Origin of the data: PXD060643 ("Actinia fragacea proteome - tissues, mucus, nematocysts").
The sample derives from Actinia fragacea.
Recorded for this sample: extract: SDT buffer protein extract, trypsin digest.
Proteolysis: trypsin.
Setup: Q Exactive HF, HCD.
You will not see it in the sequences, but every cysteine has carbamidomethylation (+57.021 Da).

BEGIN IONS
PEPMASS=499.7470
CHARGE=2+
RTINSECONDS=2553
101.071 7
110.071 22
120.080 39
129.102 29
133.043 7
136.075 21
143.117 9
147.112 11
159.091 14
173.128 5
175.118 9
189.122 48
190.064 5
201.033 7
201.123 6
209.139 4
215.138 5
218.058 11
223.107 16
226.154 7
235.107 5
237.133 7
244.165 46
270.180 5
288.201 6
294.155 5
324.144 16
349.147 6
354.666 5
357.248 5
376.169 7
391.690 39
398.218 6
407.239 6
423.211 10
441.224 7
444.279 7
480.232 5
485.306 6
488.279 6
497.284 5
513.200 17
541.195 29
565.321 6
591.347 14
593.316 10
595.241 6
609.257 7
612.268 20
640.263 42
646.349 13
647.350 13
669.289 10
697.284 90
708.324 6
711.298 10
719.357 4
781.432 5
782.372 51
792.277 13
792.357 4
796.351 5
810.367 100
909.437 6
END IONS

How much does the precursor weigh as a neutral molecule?
997.479 Da; that is (m/z − 1.00728) times 2.

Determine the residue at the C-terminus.
A, that is, alanine.

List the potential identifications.
1. GCWHVGIVA | 99%

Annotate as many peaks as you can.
{"imm H": 110.071, "imm C(cam)": 133.043, "imm W": 159.091, "y2+": 189.122, "a2+": 190.064, "b2+": 218.058, "internal VGI": 270.180, "internal HVG": 294.155, "b6++": 349.147, "internal HVGI": 407.239, "internal WHV": 423.211, "internal WHVG": 480.232, "a4+": 513.200, "b4+": 541.195, "a5+": 612.268, "b5+": 640.263, "a6+": 669.289, "b6+": 697.284, "y7+": 781.432, "a7+": 782.372, "b7-H2O+": 792.357, "b7+": 810.367, "b8+": 909.437}

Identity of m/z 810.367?
m/z 810.367: b7+, the first 7 residues (GCWHVGI), charge 1+.